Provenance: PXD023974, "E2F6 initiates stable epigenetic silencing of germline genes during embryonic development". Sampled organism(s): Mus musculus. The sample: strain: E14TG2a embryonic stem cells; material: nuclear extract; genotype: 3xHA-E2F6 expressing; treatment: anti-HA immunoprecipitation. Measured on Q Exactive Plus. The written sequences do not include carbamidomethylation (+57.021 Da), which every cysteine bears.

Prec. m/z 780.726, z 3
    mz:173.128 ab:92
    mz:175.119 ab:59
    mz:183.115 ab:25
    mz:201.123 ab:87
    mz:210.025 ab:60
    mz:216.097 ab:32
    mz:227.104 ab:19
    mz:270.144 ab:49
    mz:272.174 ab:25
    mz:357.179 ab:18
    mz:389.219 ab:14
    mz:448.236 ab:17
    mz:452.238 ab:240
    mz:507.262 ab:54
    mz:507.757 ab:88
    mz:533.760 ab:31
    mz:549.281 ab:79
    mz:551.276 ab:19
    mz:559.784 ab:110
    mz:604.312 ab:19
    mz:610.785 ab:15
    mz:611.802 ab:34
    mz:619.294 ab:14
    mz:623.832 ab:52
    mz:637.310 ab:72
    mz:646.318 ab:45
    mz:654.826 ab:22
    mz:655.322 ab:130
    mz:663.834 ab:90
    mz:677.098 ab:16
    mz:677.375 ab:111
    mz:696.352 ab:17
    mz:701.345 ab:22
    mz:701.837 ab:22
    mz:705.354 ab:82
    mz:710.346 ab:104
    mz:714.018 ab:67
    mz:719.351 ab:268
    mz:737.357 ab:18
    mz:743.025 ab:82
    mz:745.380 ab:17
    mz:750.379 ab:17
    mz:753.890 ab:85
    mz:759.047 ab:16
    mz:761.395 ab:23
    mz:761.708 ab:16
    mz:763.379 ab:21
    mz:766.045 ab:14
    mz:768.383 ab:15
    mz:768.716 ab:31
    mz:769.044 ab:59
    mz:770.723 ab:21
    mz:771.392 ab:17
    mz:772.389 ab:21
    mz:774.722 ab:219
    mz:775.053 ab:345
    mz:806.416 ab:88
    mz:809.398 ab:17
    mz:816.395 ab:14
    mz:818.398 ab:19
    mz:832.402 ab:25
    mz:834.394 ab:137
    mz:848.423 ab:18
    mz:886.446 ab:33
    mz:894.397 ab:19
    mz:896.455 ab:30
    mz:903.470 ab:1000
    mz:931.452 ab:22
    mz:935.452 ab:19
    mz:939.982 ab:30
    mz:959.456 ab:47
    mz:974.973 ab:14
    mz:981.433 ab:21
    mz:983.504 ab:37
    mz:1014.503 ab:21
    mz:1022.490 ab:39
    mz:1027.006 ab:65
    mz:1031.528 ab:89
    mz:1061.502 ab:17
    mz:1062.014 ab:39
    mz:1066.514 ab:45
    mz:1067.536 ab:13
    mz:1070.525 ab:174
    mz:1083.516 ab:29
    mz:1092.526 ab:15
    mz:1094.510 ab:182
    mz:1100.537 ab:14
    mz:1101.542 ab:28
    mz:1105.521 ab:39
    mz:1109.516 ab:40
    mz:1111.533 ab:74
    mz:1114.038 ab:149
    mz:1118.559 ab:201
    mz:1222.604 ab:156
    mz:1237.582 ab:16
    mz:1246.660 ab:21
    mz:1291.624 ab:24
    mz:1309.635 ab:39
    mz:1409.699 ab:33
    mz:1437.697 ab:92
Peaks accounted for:
* 175.12 = y1 +R
* 448.24 = y3 +CL
* 549.28 = y4 +T
* 677.38 = y5 +K
* 806.42 = y6 +E
* 903.47 = y7 +P
* 452.24 = y7^2
* 1031.53 = y8 +Q
* 1118.56 = y9 +S
* 559.78 = y9^2
* 1246.66 = y10 +K
* 623.83 = y10^2
* 753.89 = y12^2 +PY
* 939.98 = y15^2 +SRE
* 983.50 = y16^2 +S
* 1070.53 = y18^2 +SS
* 714.02 = y18^3
* 1114.04 = y19^2 +S
* 743.03 = y19^3
* 201.12 = b2 +LS
* 705.35 = b7
* 834.39 = b8 +E
* 931.45 = b9 +P
* 1094.51 = b10 +Y
* 1222.60 = b11 +K
* 611.80 = b11^2
* 1309.64 = b12 +S
* 655.32 = b12^2
* 1437.70 = b13 +Q
* 719.35 = b13^2
* 832.40 = b15^2 +PE
* 896.46 = b16^2 +K
* 1083.52 = b19^2 +TCL
* 886.45 = y7-NH3
* 1014.50 = y8-NH3
* 507.26 = y8-H2O^2
* 507.76 = y8-NH3^2
* 1101.54 = y9-NH3
* 551.28 = y9-NH3^2
* 696.35 = y11-H2O^2
* 745.38 = y12-NH3^2
* 809.40 = y13-H2O^2
* 974.97 = y16-NH3^2
* 1062.01 = y18-NH3^2
* 1105.52 = y19-NH3^2
* 183.12 = b2-H2O
* 270.14 = b3-H2O
* 357.18 = b4-H2O
* 1291.62 = b12-H2O
* 646.32 = b12-H2O^2
* 710.35 = b13-H2O^2
* 173.13 = a2
* 1066.51 = a10
* 1409.70 = a13
* 774.72 = precursor-H2O^3
* 775.05 = precursor-NH3^3
* 216.10 = int(SQ)
* 227.10 = int(EP)
* 389.22 = int(PYK)
* 604.31 = int(PYKSQ)
Proposed sequence: LSSSSSREPYKSQPEKTCLR
P(correct): 0.99
Modified residues: only the fixed ones; Monoisotopic mass: 2339.1540 Da; Explained intensity: 83%; Taxon: Mus musculus; Neutral mass: 2339.156 Da